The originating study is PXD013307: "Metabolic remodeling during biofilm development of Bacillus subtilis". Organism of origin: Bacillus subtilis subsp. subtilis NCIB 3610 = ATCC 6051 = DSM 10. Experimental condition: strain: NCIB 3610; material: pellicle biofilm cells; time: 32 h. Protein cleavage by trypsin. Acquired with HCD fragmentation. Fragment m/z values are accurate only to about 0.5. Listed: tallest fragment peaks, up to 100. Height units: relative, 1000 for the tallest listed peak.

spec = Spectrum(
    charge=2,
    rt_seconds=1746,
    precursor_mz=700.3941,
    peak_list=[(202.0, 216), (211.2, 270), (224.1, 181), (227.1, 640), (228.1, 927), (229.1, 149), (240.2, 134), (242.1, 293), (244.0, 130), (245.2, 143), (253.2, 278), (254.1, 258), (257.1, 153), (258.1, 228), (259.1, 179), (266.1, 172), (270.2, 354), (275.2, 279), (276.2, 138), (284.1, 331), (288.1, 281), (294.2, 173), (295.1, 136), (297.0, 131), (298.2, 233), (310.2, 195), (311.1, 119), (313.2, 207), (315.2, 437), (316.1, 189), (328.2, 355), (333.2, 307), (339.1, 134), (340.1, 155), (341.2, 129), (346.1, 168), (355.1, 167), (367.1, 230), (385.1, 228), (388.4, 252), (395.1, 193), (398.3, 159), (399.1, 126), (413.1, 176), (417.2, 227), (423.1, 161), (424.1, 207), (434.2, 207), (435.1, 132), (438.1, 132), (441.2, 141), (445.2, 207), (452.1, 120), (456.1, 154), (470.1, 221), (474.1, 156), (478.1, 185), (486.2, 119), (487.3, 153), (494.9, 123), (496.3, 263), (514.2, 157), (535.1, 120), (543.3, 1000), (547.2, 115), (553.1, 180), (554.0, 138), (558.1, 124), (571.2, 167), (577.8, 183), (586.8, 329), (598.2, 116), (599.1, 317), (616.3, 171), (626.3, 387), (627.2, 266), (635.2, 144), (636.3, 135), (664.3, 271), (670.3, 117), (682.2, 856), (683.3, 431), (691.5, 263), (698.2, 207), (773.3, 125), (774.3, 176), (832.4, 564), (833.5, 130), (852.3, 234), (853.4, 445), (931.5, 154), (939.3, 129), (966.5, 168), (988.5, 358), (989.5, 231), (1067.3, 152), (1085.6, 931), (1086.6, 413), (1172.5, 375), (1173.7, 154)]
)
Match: INSPGVTDEVLKK
Chance of being right: 50%
Lower-ranked matches: LNSPGVTDEVLKK - 50%
I/L variants: identical fragment masses.
Measured neutral mass: 1398.774 Da
Assignments (best match): y2 = 275.2 | y3 = 388.4 | y4 = 487.3 | y5 = 616.3 | y7 = 832.4 | y8 = 931.5 | y9 = 988.5 | y9^2+ = 494.9 | y10 = 1085.6 | y10^2+ = 543.3 | y11 = 1172.5 | y11^2+ = 586.8 | b2 = 228.1 | b3 = 315.2 | y2-H2O = 257.1 | y2-NH3 = 258.1 | b3-NH3 = 298.2 | b4-NH3 = 395.1 | b5-NH3 = 452.1 | a5 = 441.2 | precursor-H2O^2+ = 691.5 | y7 isotope = 833.5 | y9 isotope = 989.5 | y10 isotope = 1086.6 | y11 isotope = 1173.7